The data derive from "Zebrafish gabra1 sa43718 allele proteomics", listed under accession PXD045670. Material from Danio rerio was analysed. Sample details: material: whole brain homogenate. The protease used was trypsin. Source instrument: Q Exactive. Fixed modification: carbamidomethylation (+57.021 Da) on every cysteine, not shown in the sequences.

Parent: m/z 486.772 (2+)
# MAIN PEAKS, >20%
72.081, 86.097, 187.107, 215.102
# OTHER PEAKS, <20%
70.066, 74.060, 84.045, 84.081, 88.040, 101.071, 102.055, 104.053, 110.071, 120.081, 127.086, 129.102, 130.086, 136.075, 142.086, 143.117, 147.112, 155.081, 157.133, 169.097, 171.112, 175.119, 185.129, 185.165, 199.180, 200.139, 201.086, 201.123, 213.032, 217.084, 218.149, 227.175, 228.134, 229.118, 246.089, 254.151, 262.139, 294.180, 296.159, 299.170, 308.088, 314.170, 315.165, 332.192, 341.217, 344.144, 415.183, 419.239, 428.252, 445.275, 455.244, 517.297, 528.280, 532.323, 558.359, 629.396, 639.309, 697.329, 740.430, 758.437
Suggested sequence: DVEALLNAK (confident, 99%)
Chemical formula: C42H73N11O15
Monoisotopic mass: 971.5288 Da
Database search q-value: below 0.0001
Source protein: Lamin-B1 isoform X1 (lmnb1, A0AC58GIK1)
Position in protein: 138-146
Order taken from the database: D1-V2
Peak assignments: {"187.107": "a2", "86.097": "imm(L/I)", "72.081": "imm(V)", "215.102": "b2", "332.192": "y3", "758.437": "y7", "445.275": "y4", "629.396": "y6", "147.112": "y1", "199.180": "int. LL-CO", "129.102": "y1-H2O", "558.359": "y5", "218.149": "y2", "314.170": "int. EAL", "315.165": "y3-NH3", "201.123": "y2-NH3", "84.081": "imm(K-NH3)", "344.144": "b3", "102.055": "imm(E)", "201.086": "int. EA", "228.134": "int. LN", "88.040": "a1", "740.430": "y7-H2O", "130.086": "y1-NH3", "227.175": "int. LL", "84.045": "imm(E-H2O)", "341.217": "int. LLN", "229.118": "int. VE", "428.252": "y4-NH3", "296.159": "int. EAL-H2O", "299.170": "int. LNA", "185.129": "int. AL", "415.183": "b4", "200.139": "y2-H2O", "157.133": "int. AL-CO"}